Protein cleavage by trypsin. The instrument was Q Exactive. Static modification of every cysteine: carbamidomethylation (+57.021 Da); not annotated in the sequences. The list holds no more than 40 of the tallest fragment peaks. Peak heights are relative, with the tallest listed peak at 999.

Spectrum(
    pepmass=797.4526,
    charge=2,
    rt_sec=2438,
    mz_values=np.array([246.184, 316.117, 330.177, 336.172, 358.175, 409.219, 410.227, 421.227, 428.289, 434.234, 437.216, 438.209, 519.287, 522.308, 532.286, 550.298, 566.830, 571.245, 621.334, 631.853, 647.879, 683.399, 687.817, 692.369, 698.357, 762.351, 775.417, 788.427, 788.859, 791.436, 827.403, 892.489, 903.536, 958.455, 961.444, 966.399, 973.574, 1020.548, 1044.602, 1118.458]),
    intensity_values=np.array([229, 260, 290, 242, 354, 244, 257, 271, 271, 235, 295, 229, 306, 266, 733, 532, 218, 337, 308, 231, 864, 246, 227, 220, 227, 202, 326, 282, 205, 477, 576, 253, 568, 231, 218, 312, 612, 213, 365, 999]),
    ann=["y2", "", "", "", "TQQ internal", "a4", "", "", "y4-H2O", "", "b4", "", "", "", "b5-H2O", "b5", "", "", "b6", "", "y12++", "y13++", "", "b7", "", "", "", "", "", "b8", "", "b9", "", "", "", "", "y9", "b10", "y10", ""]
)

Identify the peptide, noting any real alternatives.
EVAHLAAVTQQLSVK
Conf.: very strong, 99%

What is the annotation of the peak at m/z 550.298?
The peak at m/z 550.298 is b5: the first 5 residues (EVAHL), charge 1+.

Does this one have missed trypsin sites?
No, none.

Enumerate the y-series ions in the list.
y2, y9, y10, y12 and y13.

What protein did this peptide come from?
Tektin (CHLREDRAFT_24358, A8J8F6), residues 363 to 377.